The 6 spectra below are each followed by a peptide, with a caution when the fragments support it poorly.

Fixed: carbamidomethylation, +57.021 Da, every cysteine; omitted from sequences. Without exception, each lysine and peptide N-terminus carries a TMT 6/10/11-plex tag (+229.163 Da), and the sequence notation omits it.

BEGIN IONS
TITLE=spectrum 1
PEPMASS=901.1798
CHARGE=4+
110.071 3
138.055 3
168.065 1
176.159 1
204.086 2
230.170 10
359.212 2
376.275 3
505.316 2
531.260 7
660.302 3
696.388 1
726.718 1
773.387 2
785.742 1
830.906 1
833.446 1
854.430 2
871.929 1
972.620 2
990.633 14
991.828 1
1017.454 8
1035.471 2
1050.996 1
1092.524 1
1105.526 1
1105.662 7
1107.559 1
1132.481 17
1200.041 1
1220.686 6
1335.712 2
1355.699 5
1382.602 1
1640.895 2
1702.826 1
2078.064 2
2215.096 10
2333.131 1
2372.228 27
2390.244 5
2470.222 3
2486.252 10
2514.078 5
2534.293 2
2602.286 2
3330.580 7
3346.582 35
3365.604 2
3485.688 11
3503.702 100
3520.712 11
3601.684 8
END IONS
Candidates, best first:
1. EGDELEDN[+0.9840]GKNFY[+79.9663]ESDDDQKEK, good, 85%
Formula: C139[13C]16H238N31[15N]4O60P
Protein: AP-3 complex subunit beta-1 (AP3B1, O00203)
Stretches of unproven order: G2-D3, E6-D7, G9-N11, F12-S15, Q19-K20
Peak annotations:
cleaved tag	230.170
b1	359.212
y1	376.275
y2	505.316
b3	531.260
b4	660.302
b5	773.387
b11²⁺	830.906
y4-H2O	972.620
y4	990.633
b7	1017.454
y5	1105.662
b8	1132.481
y6	1220.686
y7	1335.712
y14	2470.222
parent	3601.684

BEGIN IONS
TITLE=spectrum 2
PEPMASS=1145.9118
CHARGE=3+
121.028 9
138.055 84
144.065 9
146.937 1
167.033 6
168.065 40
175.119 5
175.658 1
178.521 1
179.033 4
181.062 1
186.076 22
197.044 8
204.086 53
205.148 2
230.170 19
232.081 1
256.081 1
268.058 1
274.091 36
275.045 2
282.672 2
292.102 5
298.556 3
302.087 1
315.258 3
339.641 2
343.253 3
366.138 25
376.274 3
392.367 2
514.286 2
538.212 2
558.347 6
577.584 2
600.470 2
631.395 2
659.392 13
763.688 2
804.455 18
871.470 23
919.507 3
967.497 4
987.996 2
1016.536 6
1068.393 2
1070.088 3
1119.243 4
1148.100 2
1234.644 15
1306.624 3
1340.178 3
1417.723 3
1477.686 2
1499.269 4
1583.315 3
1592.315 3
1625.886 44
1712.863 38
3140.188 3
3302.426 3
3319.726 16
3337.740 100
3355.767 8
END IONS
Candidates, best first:
1. LSGATPN[+0.9840]GEAAKS[+79.9663]PPTICQPDATGSSLLR, good, 90%
Formula: C137[13C]8H242N37[15N]2O52PS
Protein: Liprin-beta-2 (PPFIBP2, Q8ND30)
Stretches of unproven order: S2-A4, P6-N7, G8-S13, P14-Q19, P20-D21, A22-L28
Peak annotations:
y1	175.119
cleaved tag	230.170
a1	315.258
b1	343.253
b4	558.347
a5	631.395
b5	659.392
y8	804.455
b7	871.470
y10	1016.536
y24-H3PO4²⁺	1340.178
b13-H3PO4	1625.886
y16	1712.863

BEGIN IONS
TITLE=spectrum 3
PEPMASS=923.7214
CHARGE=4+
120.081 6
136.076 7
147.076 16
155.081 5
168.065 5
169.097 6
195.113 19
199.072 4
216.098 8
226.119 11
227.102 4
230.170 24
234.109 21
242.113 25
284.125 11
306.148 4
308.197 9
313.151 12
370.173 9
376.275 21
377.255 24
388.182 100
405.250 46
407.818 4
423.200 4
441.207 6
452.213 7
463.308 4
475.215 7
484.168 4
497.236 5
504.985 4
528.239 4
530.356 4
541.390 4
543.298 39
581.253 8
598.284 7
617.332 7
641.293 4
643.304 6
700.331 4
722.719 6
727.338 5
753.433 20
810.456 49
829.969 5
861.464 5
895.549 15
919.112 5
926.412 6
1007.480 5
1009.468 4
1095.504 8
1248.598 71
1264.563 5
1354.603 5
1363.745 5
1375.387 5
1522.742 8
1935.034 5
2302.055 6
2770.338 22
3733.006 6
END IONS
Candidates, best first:
1. SPEPLGLPQSQSAQALTPPPIPN[+0.9840]GSAPEGPASPGSQ, tentative, 45%
2. SPEPLGLPQSQSAQALTPPPIPNGSAPEGPASPGSQ picked at isotope +1, tentative, 40%
Protein: Serine/threonine-protein phosphatase 6 regulatory subunit 1 (PPP6R1, Q9UPN7)
Peak annotations (top candidate):
y1	147.076
y2-H2O	216.098
internal GPA	226.119
cleaved tag	230.170
y2	234.109
internal SPG	242.113
internal PEG	284.125
internal PPI	308.197
internal PQS	313.151
y4-H2O	370.173
y4	388.182
internal PPPI	405.250
internal PQSQ	441.207
internal PEGPA	452.213
y5	475.215
internal PASPGS	497.236
y6-H2O	528.239
b3	543.298
internal PPPIPN[+0.9840]	617.332
y7	643.304
y8	700.331
b5	753.433
b6	810.456
b11	1363.745
b17	1935.034

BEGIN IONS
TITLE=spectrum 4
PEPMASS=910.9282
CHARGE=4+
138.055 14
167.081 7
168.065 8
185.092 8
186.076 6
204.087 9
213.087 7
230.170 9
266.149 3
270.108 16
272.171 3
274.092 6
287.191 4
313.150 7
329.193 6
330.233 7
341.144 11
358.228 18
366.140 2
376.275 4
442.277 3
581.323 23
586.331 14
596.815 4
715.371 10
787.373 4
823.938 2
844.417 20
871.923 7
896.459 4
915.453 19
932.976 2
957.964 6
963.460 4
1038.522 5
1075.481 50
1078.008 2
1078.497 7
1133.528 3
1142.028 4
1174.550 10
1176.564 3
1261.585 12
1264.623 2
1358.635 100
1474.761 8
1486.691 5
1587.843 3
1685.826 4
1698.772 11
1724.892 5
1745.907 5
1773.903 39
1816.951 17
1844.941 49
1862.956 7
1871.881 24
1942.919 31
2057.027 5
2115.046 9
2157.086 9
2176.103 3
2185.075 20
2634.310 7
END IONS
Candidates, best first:
1. GAPGS[+79.9663]PTQERPAGGLGEAPN[+0.9840]GAPSVCAEEGSLGPR, good, 90%
Formula: C145[13C]4H240N44[15N]O57PS
Protein: Beta/gamma crystallin domain-containing protein 1 (CRYBG1, Q9Y4K1)
Stretches of unproven order: P3-L15, P19-N20, G21-A22, G30-S31, P34-R35
Peak annotations:
internal PS-H2O	167.081
internal PS	185.092
internal PN[+0.9840]	213.087
cleaved tag	230.170
internal PN[+0.9840]G	270.108
y2	272.171
b1	287.191
internal GAPS	313.150
y3	329.193
a2	330.233
internal APN[+0.9840]G	341.144
b2	358.228
y4	442.277
b5-H3PO4	581.323
y6	586.331
b10-H3PO4²⁺	596.815
y7	715.371
y8	844.417
b16²⁺	871.923
y9	915.453
y10	1075.481
b20²⁺	1078.008
b22-NH3²⁺	1133.528
b22²⁺	1142.028
y11	1174.550
y12	1261.585
y13	1358.635
b14-H3PO4	1474.761
y15	1486.691
b15-H3PO4	1587.843
b15	1685.826
y17	1698.772
b17-H3PO4	1773.903
b18-H3PO4	1844.941
b17	1871.881
b18	1942.919
b20-H3PO4	2057.027
b22-H3PO4	2185.075

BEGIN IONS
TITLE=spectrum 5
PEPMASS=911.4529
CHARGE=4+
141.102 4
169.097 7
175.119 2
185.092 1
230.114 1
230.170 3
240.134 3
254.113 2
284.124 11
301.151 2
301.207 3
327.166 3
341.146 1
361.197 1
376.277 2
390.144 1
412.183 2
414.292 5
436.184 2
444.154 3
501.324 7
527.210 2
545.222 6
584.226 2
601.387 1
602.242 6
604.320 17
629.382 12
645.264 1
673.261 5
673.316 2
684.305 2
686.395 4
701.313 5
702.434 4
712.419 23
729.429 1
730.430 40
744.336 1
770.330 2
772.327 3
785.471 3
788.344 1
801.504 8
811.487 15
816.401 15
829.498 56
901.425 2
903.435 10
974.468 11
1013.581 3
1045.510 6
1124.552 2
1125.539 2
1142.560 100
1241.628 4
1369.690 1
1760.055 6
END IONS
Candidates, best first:
1. ALSQTVPSSGTN[+0.9840]GVSLPADCTGAVPAASPDTAAWR, tentative, 60%
2. ALSQTVPSSGTNGVSLPADCTGAVPAASPDTAAWR picked at isotope +1, speculative, 30%
Protein: Ran-binding protein 3 (RANBP3, Q9H6Z4)
Peak annotations (top candidate):
internal PA-CO	141.102
internal PA	169.097
y1	175.119
internal PS	185.092
internal QT	230.114
cleaved tag	230.170
internal PAA	240.134
internal PAD	284.124
b1	301.207
internal PAAS	327.166
y2	361.197
internal CTGA	390.144
b2	414.292
internal PADC	444.154
b3	501.324
internal PSSGTN[+0.9840]	545.222
a4	601.387
y5	604.320
b4	629.382
a5	702.434
b5-H2O	712.419
b5	730.430
a6	801.504
b6-H2O	811.487
y7	816.401
b6	829.498
y8	903.435
y9	974.468
b8	1013.581
y10	1045.510
y11-H2O	1124.552
y11-NH3	1125.539
y11	1142.560
y12	1241.628
y14	1369.690

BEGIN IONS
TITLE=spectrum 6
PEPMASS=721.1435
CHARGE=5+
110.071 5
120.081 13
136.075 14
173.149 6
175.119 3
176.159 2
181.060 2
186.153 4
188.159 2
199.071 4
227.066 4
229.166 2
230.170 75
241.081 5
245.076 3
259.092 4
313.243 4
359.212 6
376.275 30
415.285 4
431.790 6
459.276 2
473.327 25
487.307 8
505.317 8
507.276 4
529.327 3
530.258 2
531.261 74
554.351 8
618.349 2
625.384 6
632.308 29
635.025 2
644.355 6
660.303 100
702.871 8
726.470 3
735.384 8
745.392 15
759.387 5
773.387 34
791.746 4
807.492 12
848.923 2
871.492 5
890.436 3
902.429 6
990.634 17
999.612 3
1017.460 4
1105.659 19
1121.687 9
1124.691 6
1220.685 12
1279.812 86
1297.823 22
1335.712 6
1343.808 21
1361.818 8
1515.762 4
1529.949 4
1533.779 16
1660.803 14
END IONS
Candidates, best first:
1. EGDELEDNGKNFYES[+79.9663]DDDQKEK picked at isotope +1, firm, 98%
Formula: C139[13C]16H239N32[15N]4O59P
Protein: AP-3 complex subunit beta-1 (AP3B1, O00203)
Stretches of unproven order: G2-D3, N8-S15
Peak annotations:
immonium F	120.081
immonium Y	136.075
internal DE-H2O	227.066
cleaved tag	230.170
internal DE	245.076
b1	359.212
y1	376.275
internal GK	415.285
y3²⁺	431.790
y2-H2O	487.307
y2	505.317
internal NGK	529.327
b3	531.261
a4	632.308
internal DNGK	644.355
b4	660.303
y8-H3PO4²⁺	702.871
a5	745.392
b5	773.387
y10-H3PO4²⁺	848.923
b6	902.429
y4	990.634
b7	1017.460
y5	1105.659
y6	1220.685
y7	1335.712
y9-H3PO4	1533.779

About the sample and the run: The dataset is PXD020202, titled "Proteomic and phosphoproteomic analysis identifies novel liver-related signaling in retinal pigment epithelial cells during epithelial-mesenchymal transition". Sample from Homo sapiens. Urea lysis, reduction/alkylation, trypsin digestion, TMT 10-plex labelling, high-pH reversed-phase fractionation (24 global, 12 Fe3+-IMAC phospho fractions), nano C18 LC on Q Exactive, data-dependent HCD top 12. Proteins were subjected to digestion with trypsin. Acquisition instrument: Q Exactive. Fragments with a clear isotope pattern were recalculated as singly charged ions.